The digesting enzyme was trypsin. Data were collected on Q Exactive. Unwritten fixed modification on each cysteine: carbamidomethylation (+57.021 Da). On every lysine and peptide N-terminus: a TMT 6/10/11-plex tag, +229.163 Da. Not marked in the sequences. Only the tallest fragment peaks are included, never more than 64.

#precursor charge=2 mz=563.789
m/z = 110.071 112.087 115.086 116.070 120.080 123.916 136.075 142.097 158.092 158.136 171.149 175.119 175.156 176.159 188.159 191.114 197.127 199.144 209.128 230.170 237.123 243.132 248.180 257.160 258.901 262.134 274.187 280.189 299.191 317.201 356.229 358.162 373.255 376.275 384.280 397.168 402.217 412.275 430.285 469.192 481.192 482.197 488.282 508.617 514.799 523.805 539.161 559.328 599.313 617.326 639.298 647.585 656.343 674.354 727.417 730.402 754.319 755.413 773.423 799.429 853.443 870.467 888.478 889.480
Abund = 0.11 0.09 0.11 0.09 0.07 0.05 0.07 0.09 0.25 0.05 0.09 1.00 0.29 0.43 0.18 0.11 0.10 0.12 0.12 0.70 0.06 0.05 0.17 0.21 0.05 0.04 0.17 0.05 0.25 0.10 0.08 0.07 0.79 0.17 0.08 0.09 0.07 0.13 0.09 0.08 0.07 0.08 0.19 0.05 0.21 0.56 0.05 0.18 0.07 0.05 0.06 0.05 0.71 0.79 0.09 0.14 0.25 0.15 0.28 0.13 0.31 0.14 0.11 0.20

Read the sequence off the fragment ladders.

At charge 2+, a precursor m/z of 563.789 gives a neutral mass of 1125.563 Da.

Starting from water plus a proton (19.018), the y series reads from the C-terminus:
y1 175.119: +156.101 = R
y2 274.187: +99.068 = V
y3 373.255: +99.068 = V
y4 488.282: +115.027 = D
y5 617.326: +129.044 = E
y6 730.402: +113.076 = L/I
From the final y ion to the whole peptide (MH+): 396.17 = S(+79.97) with the terminal +229.16

The b ladder begins at 1.007 (a proton) and is read from the N-terminus:
b1 397.168: +396.161 = S(+79.97) with the terminal +229.16
b3 639.298: +242.130 = a gap consistent with E + L/I
b4 754.319: +115.021 = D
Step from the last b ion to MH+ less water: 354.24 = a gap that this step does not resolve

The assignment is S[+79.9663]LEDVVR, and calculation gives its mass as 1125.563 Da. These steps cannot tell L from I.

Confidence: very high, 99%
Marked peaks:
175.119 y(1)+
274.187 y(2)+
373.255 y(3)+
488.282 y(4)+
617.326 y(5)+
730.402 y(6)+
397.168 b(1)+
639.298 b(3)+
754.319 b(4)+
158.092 y(1)-NH3+
257.160 y(2)-NH3+
356.229 y(3)-NH3+
599.313 y(5)-H2O+
412.275 b(2)-H3PO4+
656.343 b(4)-H3PO4+
755.413 b(5)-H3PO4+
514.799 precursor-H3PO4++
358.162 internal LED
112.087 immonium R-NH3
230.170 whole tag